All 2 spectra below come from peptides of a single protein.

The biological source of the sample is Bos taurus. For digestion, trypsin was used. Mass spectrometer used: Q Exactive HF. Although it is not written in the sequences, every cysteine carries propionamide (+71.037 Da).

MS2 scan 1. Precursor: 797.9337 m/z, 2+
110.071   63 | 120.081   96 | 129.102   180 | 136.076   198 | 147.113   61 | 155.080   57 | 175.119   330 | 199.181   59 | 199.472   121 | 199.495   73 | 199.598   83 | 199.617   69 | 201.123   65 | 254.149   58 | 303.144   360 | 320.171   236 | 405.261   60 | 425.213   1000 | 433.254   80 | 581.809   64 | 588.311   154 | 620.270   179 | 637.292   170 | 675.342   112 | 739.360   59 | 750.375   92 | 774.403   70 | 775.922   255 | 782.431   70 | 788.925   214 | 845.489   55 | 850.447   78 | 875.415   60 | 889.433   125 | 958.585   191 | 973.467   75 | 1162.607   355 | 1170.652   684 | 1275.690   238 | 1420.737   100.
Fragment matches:
136.076 → imm Y
175.119 → y1
303.144 → b2-NH3
320.171 → b2
405.261 → a3
425.213 → y3
433.254 → b3
581.809 → y10++
620.270 → y5-NH3
637.292 → y5
750.375 → y6
788.925 → p-H2O++
845.489 → b7
1162.607 → y10
1170.652 → b10
1275.690 → y11
1420.737 → b12
Putative peptide: YRLPTTLLPDSYR [confident]

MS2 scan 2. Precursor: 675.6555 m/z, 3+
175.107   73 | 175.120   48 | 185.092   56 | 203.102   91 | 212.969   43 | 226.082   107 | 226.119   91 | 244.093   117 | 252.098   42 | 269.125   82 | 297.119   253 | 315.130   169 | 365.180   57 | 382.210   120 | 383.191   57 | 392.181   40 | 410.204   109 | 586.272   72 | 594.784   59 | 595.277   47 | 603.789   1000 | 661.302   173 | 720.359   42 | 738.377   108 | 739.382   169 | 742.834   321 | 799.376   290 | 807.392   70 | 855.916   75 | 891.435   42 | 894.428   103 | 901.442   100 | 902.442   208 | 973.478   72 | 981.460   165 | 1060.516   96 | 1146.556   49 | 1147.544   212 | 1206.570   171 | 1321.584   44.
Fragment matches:
175.120 → y1
226.082 → b2-H2O
226.119 → internal PQ
244.093 → b2
297.119 → b3-H2O
315.130 → b3
392.181 → internal LYD
410.204 → b4-H2O
594.784 → y11-H2O++
595.277 → y11-NH3++
603.789 → y11++
661.302 → y12++
720.359 → y6
742.834 → y13++
799.376 → y14++
807.392 → y7
855.916 → y15++
891.435 → y16++
894.428 → y8
981.460 → y9
1206.570 → y11
Putative peptide: ENALLYDPQSSSSSNKER [confident]

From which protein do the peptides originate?
Aminopeptidase N (ANPEP, P79098).

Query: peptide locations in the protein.
YRLPTTLLPDSYR (71-83), ENALLYDPQSSSSSNKER (361-378).

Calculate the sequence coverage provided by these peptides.
Sequence coverage is 3% (31 of 965 residues).